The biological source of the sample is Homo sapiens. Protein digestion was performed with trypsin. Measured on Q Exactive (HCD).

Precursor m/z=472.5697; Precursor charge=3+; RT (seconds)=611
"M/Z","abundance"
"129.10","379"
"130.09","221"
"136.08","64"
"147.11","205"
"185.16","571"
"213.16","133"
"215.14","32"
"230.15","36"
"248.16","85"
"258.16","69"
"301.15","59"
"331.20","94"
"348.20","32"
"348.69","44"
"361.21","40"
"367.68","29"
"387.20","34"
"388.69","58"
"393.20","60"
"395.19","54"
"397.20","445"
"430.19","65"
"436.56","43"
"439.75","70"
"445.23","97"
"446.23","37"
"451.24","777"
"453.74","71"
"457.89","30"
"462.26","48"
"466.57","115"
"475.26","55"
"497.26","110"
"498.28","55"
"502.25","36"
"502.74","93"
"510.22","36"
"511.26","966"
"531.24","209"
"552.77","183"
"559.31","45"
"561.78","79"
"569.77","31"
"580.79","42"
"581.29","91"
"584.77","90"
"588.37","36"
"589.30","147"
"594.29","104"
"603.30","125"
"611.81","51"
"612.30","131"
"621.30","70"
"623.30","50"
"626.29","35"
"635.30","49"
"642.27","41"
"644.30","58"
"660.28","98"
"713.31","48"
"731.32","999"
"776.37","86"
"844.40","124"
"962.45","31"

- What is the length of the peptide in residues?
  11 residues.

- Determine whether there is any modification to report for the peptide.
  Yes. On the peptide: oxidation on M9.

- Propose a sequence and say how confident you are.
  RTTRYDIDM(+15.99)TK [very strong]

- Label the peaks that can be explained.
  129.10 y1-H2O, 130.09 y1-NH3, 136.08 imm(Y), 147.11 y1, 230.15 y2-H2O, 248.16 y2, 258.16 b2, 331.20 y3-CH4SO, 388.69 b6-NH3^2+, 395.19 y3, 397.20 b6^2+, 445.23 b7-NH3^2+, 446.23 y4-CH4SO, 451.24 parent-CH4SO^3+, 453.74 b7^2+, 466.57 parent-H2O^3+, 498.28 b4-NH3, 502.25 b8-H2O^2+, 502.74 b8-NH3^2+, 510.22 y4, 511.26 b8^2+, 559.31 y5-CH4SO, 584.77 b9^2+, 621.30 y10-H2O^2+, 623.30 y5, 626.29 b10-H2O^2+, 635.30 b10^2+, 776.37 b6-NH3

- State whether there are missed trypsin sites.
  missed=2; after R1 and R4.

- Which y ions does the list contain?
  y1, y2, y3, y4 and y5.

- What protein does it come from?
  NADH dehydrogenase [ubiquinone] iron-sulfur protein 8, mitochondrial (NDUFS8, O00217), residues 139 to 149.